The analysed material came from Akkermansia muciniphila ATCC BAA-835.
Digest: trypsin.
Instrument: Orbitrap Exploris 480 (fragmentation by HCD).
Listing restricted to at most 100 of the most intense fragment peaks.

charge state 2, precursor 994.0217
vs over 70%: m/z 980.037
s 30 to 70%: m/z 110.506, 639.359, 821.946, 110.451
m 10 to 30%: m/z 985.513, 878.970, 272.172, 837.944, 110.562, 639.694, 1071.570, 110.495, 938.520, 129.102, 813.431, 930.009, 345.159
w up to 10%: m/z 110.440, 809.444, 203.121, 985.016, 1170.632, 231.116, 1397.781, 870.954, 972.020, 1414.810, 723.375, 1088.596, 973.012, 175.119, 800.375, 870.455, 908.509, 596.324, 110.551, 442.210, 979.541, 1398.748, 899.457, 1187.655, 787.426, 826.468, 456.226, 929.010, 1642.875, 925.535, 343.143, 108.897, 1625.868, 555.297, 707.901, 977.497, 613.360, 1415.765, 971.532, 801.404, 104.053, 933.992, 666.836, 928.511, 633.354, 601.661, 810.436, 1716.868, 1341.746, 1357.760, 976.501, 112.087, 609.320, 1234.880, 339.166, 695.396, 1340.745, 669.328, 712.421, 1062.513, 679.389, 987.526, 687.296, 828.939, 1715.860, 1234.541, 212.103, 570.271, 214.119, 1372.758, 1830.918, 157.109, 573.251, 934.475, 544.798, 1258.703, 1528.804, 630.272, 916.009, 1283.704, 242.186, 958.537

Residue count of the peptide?
18 residues in total.

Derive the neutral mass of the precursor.
The value is 1986.029 Da, the product of (m/z − 1.00728) and 2.

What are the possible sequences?
MVNPMGGLVYVNVGQRPR
Match confidence: near certain
Close rivals: none

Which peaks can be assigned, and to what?
- 821.946: y15²⁺
- 985.513: precursor-NH3²⁺
- 878.970: y16²⁺
- 272.172: y2
- 1071.570: y9-NH3
- 813.431: y15-NH3²⁺
- 345.159: b3
- 809.444: y7-NH3
- 203.121: a2
- 985.016: precursor-H2O²⁺
- 1170.632: y10-NH3
- 231.116: b2
- 1397.781: y13-NH3
- 870.954: y16-NH3²⁺ isotope
- 1414.810: y13
- 1088.596: y9
- 175.119: y1
- 800.375: b8
- 870.455: y16-NH3²⁺
- 908.509: y8-NH3
- 596.324: y5-NH3
- 442.210: b4
- 899.457: b9
- 1187.655: y10
- 826.468: y7
- 456.226: int. PMGGL
- 929.010: y17²⁺ isotope
- 1642.875: y15
- 925.535: y8
- 343.143: int. NPM
- 1625.868: y15-NH3
- 555.297: int. PMGGLV
- 707.901: y13²⁺
- 613.360: y5
- 104.053: immonium M
- 928.511: y17²⁺
- 1716.868: b16 isotope
- 1341.746: y12-NH3 isotope
- 1357.760: y12
- 112.087: immonium R-NH3
- 695.396: y6-NH3
- 1340.745: y12-NH3
- 712.421: y6
- 1062.513: b10
- 679.389: y12²⁺
- 687.296: b7
- 1715.860: b16
- 157.109: y1-H2O
- 573.251: b5
- 544.798: y9²⁺
- 1528.804: y14-NH3
- 630.272: b6
- 1283.704: y11-NH3

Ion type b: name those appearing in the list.
b2, b3, b4, b5, b6, b7, b8, b9, b10 and b16.